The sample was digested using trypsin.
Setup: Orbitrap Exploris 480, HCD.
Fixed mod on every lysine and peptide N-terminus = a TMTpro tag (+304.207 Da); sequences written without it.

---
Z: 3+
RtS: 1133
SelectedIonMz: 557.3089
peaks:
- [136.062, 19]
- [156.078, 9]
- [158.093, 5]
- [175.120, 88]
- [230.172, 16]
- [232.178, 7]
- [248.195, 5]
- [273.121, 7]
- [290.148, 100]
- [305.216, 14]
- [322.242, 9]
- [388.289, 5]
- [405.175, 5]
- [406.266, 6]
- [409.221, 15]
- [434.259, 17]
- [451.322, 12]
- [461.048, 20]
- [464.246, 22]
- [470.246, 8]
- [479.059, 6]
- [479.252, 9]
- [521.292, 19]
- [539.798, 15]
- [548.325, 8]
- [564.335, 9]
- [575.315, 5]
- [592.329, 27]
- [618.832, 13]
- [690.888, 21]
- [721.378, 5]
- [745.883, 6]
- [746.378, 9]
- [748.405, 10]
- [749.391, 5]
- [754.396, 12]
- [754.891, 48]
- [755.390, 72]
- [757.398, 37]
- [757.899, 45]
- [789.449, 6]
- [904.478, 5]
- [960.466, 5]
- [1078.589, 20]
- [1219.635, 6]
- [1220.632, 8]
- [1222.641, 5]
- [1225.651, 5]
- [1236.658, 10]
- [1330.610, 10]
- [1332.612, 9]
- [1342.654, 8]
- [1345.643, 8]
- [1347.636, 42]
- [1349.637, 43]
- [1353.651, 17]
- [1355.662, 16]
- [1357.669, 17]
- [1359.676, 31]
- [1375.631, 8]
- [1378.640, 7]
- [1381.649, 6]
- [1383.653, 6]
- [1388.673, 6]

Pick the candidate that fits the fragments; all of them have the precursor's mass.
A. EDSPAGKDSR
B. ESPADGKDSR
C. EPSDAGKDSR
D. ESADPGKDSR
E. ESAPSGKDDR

(E)
Matched b and y ions per candidate: 5 for A, 7 for B, 5 for C, 10 for D and 13 for E.

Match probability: 99%
Marked peaks:
158.09 → y1-NH3
175.12 → y1
273.12 → y2-NH3
290.15 → y2
305.22 → whole tag
405.18 → y3
406.27 → a1
434.26 → b1
521.29 → b2
539.80 → y7(2+)
564.34 → a3
575.32 → y8(2+)
592.33 → b3
618.83 → y9(2+)
690.89 → b8(2+)
748.41 → b9(2+)
789.45 → int PSGKD
904.48 → int PSGKDD
1078.59 → y7
1219.64 → y9-NH3
1220.63 → y9-NH3+i
1236.66 → y9